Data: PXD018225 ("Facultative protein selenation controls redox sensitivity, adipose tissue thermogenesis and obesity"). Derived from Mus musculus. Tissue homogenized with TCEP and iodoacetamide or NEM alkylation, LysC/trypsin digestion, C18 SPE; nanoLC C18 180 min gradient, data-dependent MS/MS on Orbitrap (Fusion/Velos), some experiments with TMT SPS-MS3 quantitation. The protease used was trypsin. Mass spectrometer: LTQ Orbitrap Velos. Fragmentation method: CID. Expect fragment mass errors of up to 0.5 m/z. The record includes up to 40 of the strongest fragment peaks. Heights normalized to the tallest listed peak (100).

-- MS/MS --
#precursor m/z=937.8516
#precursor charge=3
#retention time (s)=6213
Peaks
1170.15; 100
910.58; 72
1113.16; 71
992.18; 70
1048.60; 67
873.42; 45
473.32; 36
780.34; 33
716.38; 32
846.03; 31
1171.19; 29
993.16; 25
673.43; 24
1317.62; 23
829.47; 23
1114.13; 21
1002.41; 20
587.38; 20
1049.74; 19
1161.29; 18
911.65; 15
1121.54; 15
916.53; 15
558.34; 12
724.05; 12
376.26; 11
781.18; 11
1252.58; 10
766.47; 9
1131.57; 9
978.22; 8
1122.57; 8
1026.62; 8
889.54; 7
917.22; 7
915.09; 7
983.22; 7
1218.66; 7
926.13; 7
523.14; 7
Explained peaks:
y1	376.26
y2	473.32
y4	716.38
y5	829.47
y7	1121.54
y8	1252.58
b5 2+	523.14
b8 2+	673.43
b9 2+	724.05
b10 2+	780.34
b11 2+	846.03
b12 2+	910.58
b13 2+	992.18
b14 2+	1048.60
b16 2+	1170.15
b17 2+	1218.66
b5-H2O	1026.62
b13-H2O 2+	983.22
b16-H2O 2+	1161.29
y3 or b1	587.38
y17 2+ or b15 2+	1113.16
y7 isotope	1122.57
ID: [TMT6plex]-K[TMT6plex]GITWGEDTLMEYLENPK[TMT6plex] - 99%
Chemical formula: C119[13C]12H206N25[15N]3O37S
Monoisotopic mass: 2810.5133 Da
Matched intensity: 70%
Bond coverage: 10 of 17
Species: Mus musculus
Specificity: one end was not made by the enzyme
Residues whose order the peaks leave open: K1-W5, G6-D8, E15-N16